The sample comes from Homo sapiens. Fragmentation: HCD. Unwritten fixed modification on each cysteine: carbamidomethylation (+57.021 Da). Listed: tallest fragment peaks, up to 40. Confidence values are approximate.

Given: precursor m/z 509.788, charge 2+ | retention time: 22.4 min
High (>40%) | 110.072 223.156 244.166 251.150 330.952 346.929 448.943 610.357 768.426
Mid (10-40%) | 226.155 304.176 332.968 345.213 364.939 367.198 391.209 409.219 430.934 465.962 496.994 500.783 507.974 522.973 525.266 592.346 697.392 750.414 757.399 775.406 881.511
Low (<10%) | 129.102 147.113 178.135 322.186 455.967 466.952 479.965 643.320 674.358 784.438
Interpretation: HLASPPATPK
Chance of being right: 0.99
Not ruled out: -
Modified residues: none
Chemical formula: C46H75N13O13
Protein match: Transcription factor Gibbin (AHDC1, Q5TGY3)
Position in protein: 1504-1513
Organism: Homo sapiens
Neutral mass: 1017.561 Da
Order not fixed by the main ion series: P5-A7
Peak identities: 251.150 [b2+] | 768.426 [y8+] | 223.156 [a2+] | 244.166 [y2+] | 110.072 [H immonium] | 610.357 [y6+] | 500.783 [parent-H2O++] | 881.511 [y9+] | 697.392 [y7+] | 750.414 [y8-H2O+] | 304.176 [b3-H2O+] | 757.399 [b8-H2O+] | 775.406 [b8+] | 226.155 [y2-H2O+] | 409.219 [b4+] | 367.198 [PPAT internal] | 592.346 [y6-H2O+] | 345.213 [y3+] | 391.209 [b4-H2O+] | 322.186 [b3+] | 147.113 [y1+] | 129.102 [y1-H2O+] | 674.358 [b7+]